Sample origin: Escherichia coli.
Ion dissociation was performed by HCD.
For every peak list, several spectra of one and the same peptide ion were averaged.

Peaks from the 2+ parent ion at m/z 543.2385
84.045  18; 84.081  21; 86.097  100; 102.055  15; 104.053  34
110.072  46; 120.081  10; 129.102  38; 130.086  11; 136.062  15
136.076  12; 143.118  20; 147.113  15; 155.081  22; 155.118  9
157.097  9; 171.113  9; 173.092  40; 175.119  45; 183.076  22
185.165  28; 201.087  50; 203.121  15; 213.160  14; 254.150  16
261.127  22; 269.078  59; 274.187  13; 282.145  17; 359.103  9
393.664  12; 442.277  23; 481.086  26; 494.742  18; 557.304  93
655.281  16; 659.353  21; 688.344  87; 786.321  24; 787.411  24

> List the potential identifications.
EAVMDS[Phospho]VVR - 99%

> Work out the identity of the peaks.
84.045 immonium E-18 | 102.055 a1 | 104.053 immonium M | 143.118 internal AV-28 | 171.113 internal AV | 173.092 a2 | 175.119 y1 | 183.076 b2-18 | 201.087 b2 | 274.187 y2 | 282.145 b3-18 | 393.664 y6^2 | 442.277 y4-98 | 557.304 y5-98 | 655.281 y5 | 688.344 y6-98 | 786.321 y6 | 787.411 y7-98

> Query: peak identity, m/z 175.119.
The ion observed at m/z 175.119 is y1. It represents the last residue (R), charge 1+.

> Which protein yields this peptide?
Probable phosphoribulokinase (prkB, P0AEX5), residues 177 to 185.